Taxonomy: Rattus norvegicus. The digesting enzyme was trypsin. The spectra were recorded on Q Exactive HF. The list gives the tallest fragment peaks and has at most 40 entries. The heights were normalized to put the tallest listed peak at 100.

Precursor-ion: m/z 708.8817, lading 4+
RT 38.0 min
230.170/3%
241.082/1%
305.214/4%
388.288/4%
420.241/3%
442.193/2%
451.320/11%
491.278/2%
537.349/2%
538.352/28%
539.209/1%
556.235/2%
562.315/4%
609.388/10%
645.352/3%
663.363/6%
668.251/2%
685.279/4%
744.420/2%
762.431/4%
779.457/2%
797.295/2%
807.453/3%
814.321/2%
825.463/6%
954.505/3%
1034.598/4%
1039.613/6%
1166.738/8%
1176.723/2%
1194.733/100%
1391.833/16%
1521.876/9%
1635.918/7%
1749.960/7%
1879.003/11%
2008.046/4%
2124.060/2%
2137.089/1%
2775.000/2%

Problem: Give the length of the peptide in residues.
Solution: Length: 18 residues.

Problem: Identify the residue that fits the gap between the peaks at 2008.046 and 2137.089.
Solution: The gap comes to 129.043. The residue that fits is glutamate (E), residue mass 129.043.

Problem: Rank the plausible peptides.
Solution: [+304.2071]-DAATVK[+304.2071]PTENNEEESASK[+304.2071] - 99%

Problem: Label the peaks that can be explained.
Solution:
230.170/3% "unknown"
241.082/1% "unknown"
305.214/4% "intact tag"
388.288/4% "unknown"
420.241/3% "b1"
442.193/2% "internal PTEN"
451.320/11% "y1"
491.278/2% "b2"
537.349/2% "unknown"
538.352/28% "y2"
539.209/1% "unknown"
556.235/2% "internal PTENN"
562.315/4% "b3"
609.388/10% "y3"
645.352/3% "b4-H2O"
663.363/6% "b4"
668.251/2% "unknown"
685.279/4% "internal PTENNE"
744.420/2% "b5-H2O"
762.431/4% "b5"
779.457/2% "unknown"
797.295/2% "unknown"
807.453/3% "y5-H2O"
814.321/2% "unknown"
825.463/6% "y5"
954.505/3% "y6"
1034.598/4% "unknown"
1039.613/6% "unknown"
1166.738/8% "a6"
1176.723/2% "b6-H2O"
1194.733/100% "b6"
1391.833/16% "unknown"
1521.876/9% "b9"
1635.918/7% "b10"
1749.960/7% "b11"
1879.003/11% "b12"
2008.046/4% "b13"
2124.060/2% "unknown"
2137.089/1% "b14"
2775.000/2% "unknown"

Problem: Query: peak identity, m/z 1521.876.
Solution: Ion: b9. m/z: 1521.876. Corresponds to the first 9 residues (DAATVKPTE), charge 1+.

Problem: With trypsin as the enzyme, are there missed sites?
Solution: None.